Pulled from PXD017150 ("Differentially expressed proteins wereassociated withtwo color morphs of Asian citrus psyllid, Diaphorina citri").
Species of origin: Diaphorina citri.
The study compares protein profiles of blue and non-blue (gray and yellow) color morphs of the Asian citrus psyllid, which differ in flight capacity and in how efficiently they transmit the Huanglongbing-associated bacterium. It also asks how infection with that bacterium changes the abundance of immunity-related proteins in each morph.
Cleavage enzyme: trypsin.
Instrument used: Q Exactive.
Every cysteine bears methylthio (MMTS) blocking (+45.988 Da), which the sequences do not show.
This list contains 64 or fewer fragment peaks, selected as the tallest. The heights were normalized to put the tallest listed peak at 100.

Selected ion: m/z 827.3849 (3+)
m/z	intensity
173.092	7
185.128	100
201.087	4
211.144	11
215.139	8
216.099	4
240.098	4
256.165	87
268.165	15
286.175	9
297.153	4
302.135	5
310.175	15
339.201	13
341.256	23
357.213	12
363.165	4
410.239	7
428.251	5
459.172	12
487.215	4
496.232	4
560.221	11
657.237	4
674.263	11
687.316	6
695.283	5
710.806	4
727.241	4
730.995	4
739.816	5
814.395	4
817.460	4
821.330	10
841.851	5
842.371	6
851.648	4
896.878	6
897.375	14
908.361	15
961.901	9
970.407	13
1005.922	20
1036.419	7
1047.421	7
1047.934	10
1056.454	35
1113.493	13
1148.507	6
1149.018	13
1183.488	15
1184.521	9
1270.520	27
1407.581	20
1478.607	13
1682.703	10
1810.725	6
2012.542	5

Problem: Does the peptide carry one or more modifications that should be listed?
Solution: None.

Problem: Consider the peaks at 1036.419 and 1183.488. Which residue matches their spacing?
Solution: The residue matching the gap of 147.069 is phenylalanine (F), residue mass 147.068.

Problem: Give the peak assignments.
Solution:
b2 185.128
b3 256.165
y18++ 1056.454
y10 1270.520
y11 1407.581
y17++ 1005.922
y7 908.361
int AIT-H2O 268.165
y9 1183.488
y2 310.175
y15-NH3++ 897.375
y12 1478.607
y20++ isotope 1149.018
y16++ 970.407
int AAIT 357.213
y3 459.172
y4 560.221
y5 674.263
y14 1682.703
y6 821.330
y18-NH3++ 1047.934
int AIT 286.175
y16-NH3++ 961.901
int IT 215.139
y8 1036.419
int TA 173.092
y15-H2O++ 896.878
y20++ 1148.507
y12++ 739.816
y11-H2O++ 695.283
y14++ 841.851
int TAE 302.135
int SFQ 363.165
int AE 201.087
y5-NH3 657.237
int QS 216.099

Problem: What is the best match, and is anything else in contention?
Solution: LAAITAEQGFAHSFQSFNTCYK (99%)